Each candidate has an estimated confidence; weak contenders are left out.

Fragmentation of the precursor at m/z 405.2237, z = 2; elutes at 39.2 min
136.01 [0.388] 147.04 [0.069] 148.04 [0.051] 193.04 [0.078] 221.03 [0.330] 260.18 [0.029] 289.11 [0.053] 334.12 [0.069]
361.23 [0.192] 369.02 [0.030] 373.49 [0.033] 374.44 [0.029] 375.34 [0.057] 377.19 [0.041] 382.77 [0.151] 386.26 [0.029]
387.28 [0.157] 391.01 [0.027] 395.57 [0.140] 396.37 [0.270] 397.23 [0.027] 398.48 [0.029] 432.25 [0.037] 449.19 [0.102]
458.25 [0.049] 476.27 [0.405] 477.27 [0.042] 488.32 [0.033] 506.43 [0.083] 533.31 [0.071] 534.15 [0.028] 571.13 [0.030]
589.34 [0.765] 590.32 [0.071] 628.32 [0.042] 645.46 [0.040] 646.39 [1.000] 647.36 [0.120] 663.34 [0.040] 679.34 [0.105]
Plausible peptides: {"YGIDTLK": "confident, 99%"}
Formula: C37H60N8O12
Theoretical neutral mass: 808.4331 Da
Mass error: -0.3 ppm
Explained intensity: 69%
Backbone bonds with an ion: 6 of 6
Protein: Methionine--tRNA ligase (metG, Q181D9)
Protein positions: 316-322
Order not fixed by the main ion series: none
Ions assigned:
y1: 147.04
a2: 193.04
b2: 221.03
y2: 260.18
b3: 334.12
y3: 361.23
parent-H2O++: 396.37
b4: 449.19
y4-H2O: 458.25
y4: 476.27
y4 isotope: 477.27
y5: 589.34
y5 isotope: 590.32
y6-H2O: 628.32
y6: 646.39
y6 isotope: 647.36
b6: 663.34

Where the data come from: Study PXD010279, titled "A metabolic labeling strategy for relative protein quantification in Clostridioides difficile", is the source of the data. organism=Clostridioides difficile 630. Conditions of this sample: strain: 630Δerm; material: cells; extract: cytosolic protein fraction; medium: brain heart infusion (BHI) complex medium; time: early stationary phase; internal standard: 15N-labelled cells grown on 15N-CDCM. Enzymatic digestion was performed using trypsin. Data were collected with CID fragmentation on LTQ Orbitrap Velos. MS2 resolution: low (0.5 m/z tolerance).